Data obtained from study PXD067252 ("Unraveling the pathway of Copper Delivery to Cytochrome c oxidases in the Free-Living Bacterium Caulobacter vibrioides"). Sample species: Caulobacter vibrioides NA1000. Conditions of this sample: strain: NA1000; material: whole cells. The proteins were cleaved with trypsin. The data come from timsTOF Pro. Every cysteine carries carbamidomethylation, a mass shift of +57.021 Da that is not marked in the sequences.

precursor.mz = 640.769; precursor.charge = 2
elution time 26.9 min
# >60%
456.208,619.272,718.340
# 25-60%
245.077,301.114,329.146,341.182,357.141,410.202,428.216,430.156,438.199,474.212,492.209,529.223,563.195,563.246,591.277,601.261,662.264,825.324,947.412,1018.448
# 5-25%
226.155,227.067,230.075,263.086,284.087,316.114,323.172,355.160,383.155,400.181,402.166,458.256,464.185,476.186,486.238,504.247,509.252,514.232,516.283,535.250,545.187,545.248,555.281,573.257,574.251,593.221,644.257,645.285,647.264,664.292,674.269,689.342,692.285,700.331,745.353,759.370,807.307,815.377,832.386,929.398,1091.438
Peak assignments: 263.09: y(2) +ED, 563.20: y(5) +NDA, 662.26: y(6) +V, 825.32: y(7) +Y, 357.14: b(4), 456.21: b(5) +V, 619.27: b(6) +Y, 718.34: b(7) +V, 832.39: b(8) +N, 947.41: b(9) +D, 1018.45: b(10) +A, 245.08: y(2)-H2O, 316.11: y(3)-H2O, 545.19: y(5)-H2O, 644.26: y(6)-H2O, 438.20: b(5)-H2O, 601.26: b(6)-H2O, 700.33: b(7)-H2O, 929.40: b(9)-H2O, 329.15: a(4), 428.22: a(5), 591.28: a(6), 230.08: int(ND), 301.11: int(NDA), 341.18: int(SGPV), 400.18: int(VNDA), 430.16: int(NDAE), 492.21: int(YVND)
Sequence: DSGPVYVNDAED (prob. 0.99)
Modified residues: none
Elemental formula: C53H77N13O24
Calculated monoisotopic mass: 1279.5204 Da
Matched intensity: 65%
Precursor neutral mass: 1279.523 Da
Stretches of unproven order: D1-P4, E11-D12